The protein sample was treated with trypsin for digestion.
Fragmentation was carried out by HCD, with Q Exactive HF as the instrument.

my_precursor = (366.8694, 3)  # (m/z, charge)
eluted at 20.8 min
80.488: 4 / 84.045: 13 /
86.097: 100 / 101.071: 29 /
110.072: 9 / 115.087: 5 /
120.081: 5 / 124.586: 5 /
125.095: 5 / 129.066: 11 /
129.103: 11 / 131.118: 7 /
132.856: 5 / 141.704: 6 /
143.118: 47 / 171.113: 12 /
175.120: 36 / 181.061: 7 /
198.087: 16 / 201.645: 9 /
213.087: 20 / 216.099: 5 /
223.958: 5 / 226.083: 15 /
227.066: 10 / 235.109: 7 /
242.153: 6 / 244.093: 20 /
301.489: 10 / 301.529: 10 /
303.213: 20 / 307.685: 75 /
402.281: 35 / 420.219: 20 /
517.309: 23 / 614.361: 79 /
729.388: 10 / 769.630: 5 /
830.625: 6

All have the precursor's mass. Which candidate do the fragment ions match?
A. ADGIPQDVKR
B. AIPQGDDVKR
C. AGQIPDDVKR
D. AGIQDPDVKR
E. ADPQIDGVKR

Candidate D, AGIQDPDVKR.

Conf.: 0.99
Identified fragments: 175.120 -> y1; 303.213 -> y2; 402.281 -> y3; 201.645 -> y3 2+; 517.309 -> y4; 614.361 -> y5; 307.685 -> y5 2+; 729.388 -> y6; 129.066 -> b2; 242.153 -> b3; 420.219 -> y7-H2O 2+; 101.071 -> a2; 143.118 -> int. GI-CO; 171.113 -> int. GI; 213.087 -> int. DP; 216.099 -> int. QD-CO; 244.093 -> int. QD; 84.045 -> imm Q-NH3; 86.097 -> imm L/I